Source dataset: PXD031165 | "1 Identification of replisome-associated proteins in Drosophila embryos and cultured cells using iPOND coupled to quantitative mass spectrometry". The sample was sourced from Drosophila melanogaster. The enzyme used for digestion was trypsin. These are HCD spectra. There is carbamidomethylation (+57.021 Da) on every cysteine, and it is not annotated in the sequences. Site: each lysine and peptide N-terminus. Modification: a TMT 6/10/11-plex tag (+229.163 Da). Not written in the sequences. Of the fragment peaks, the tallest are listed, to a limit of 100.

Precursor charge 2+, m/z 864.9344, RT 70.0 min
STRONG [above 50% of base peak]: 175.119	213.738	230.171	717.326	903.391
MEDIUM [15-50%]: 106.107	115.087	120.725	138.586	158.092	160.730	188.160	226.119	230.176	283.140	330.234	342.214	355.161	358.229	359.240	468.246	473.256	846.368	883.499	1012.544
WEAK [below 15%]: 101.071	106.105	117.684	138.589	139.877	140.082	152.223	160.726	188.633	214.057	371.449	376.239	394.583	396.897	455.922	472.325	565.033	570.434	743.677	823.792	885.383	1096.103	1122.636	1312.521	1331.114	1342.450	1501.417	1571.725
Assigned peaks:
175.119  y1
359.240  y3
472.325  y4
883.499  y8
1012.544  y9
358.229  b1
473.256  b2
717.326  b4
846.368  b5
903.391  b6
158.092  y1-NH3
342.214  y3-NH3
885.383  b6-H2O
330.234  a1
283.140  GPQ internal
355.161  PQE internal
468.246  PQEL internal
101.071  Q immonium
230.171  tag ion
Interpretation: QDEDEGPQELLAR - 99%
Formula: C69[13C]4H118N19[15N]O28 | Theoretical neutral mass: 1727.8529 Da | Precursor mass error: +0.8 ppm | Intensity explained: 51% | Backbone bonds with an ion: 8 of 12 | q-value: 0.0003 | Measured neutral mass: 1727.854 Da | Order taken from the database: E3-D4, P7-E9, L11-A12